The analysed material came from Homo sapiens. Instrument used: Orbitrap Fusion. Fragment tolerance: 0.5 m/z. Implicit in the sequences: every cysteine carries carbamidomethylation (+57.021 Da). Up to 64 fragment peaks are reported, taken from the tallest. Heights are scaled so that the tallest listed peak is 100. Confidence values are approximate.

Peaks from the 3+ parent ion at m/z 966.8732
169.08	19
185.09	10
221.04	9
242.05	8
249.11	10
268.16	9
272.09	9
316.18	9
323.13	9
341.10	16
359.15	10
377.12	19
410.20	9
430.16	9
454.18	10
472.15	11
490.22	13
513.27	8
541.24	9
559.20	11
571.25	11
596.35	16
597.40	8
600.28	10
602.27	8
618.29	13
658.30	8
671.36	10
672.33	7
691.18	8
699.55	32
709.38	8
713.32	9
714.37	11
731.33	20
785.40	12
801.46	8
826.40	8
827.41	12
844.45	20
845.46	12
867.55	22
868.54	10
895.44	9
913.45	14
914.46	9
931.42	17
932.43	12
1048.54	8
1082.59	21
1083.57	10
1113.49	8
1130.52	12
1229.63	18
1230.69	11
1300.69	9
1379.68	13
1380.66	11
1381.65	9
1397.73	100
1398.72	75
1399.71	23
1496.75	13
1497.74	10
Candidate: TFQLQLLSPSSSIVPAFNTGTITQVIK(+8)
Chance of being right: 99%
Mods: a heavy SILAC label on K27
Molecular formula: C126[13C]6H216N30[15N]2O40
Mass error: -0.5 ppm
Intensity explained: 69%
From protein: AP-1 complex subunit gamma-1 (AP1G1, O43747)
Protein positions: 757-783
Measured neutral mass: 2897.598 Da
Order not fixed by the main ion series: T1-F2, P9-S11, S12-I13, N18-T19, G20-T21, T23-V25, I26-K27
What each peak is: a2 = 221.04, b2 = 249.11, y2 = 268.16, b3-H2O = 359.15, b3 = 377.12, b4-H2O = 472.15, b4 = 490.22, y5 = 596.35, y5 iso1 = 597.40, b5-H2O = 600.28, b11++ = 602.27, b5 = 618.29, y13++ = 699.55, y6 = 709.38, b6-H2O = 713.32, b6-NH3 = 714.37, b6 = 731.33, b7-H2O or b16-H2O++ = 826.40, b7-NH3 = 827.41, b7 = 844.45, b7 iso1 = 845.46, y8 = 867.55, y8 iso1 = 868.54, b8-H2O = 913.45, b8 = 931.42, b8 iso1 = 932.43, y10 = 1082.59, y10 iso1 = 1083.57, y11 = 1229.63, y11 iso1 = 1230.69, y12 = 1300.69, y13-H2O = 1379.68, y13-H2O iso1 = 1380.66, y13 = 1397.73, y13 iso1 = 1398.72, y14 = 1496.75, y14 iso1 = 1497.74